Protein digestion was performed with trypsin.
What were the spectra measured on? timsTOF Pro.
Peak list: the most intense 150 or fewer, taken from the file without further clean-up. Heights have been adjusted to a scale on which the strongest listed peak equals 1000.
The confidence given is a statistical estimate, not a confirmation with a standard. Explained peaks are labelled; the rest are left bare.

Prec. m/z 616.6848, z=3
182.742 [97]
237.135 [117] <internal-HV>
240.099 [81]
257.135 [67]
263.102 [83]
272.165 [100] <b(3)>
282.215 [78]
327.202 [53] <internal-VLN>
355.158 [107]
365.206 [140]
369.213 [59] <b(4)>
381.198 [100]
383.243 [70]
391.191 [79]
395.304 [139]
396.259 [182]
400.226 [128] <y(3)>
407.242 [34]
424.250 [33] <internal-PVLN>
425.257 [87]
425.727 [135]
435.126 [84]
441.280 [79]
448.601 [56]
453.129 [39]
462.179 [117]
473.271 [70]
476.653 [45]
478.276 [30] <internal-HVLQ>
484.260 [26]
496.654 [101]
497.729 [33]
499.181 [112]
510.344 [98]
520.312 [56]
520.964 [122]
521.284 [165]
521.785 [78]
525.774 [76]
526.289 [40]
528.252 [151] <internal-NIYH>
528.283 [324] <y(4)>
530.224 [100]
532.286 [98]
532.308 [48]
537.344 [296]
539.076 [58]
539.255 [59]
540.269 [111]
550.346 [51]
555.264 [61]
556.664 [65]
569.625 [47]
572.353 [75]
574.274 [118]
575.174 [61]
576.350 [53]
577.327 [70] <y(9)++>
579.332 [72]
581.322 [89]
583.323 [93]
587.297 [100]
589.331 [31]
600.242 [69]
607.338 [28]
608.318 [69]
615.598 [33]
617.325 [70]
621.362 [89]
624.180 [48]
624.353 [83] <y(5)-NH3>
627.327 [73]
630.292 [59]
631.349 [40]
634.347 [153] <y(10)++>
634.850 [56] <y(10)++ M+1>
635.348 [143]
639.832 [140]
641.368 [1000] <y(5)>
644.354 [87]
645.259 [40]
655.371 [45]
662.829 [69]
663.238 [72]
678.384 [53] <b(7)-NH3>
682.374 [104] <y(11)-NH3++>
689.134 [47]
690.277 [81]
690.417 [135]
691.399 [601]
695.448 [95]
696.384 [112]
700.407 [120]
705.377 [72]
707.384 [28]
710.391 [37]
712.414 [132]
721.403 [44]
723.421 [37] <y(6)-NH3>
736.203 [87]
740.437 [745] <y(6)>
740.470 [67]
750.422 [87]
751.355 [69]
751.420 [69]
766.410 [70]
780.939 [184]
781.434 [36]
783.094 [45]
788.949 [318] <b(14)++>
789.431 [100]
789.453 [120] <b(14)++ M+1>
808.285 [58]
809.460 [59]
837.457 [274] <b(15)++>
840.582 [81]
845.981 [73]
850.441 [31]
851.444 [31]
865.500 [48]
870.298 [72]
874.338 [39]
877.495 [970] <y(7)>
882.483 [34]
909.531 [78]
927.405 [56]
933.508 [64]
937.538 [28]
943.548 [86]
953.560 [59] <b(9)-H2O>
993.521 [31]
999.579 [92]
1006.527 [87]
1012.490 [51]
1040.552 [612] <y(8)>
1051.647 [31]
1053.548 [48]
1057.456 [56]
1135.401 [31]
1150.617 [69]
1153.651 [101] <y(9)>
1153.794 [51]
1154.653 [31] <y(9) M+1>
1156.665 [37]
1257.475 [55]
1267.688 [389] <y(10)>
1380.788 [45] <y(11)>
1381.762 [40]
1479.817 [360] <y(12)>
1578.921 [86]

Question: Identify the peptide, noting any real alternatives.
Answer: ASLPVLNIYHVLQQPR
Chance of being right: 99%

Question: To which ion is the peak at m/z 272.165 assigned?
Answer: m/z 272.165 is due to b(3), that is, the first 3 residues (ASL), charge 1+.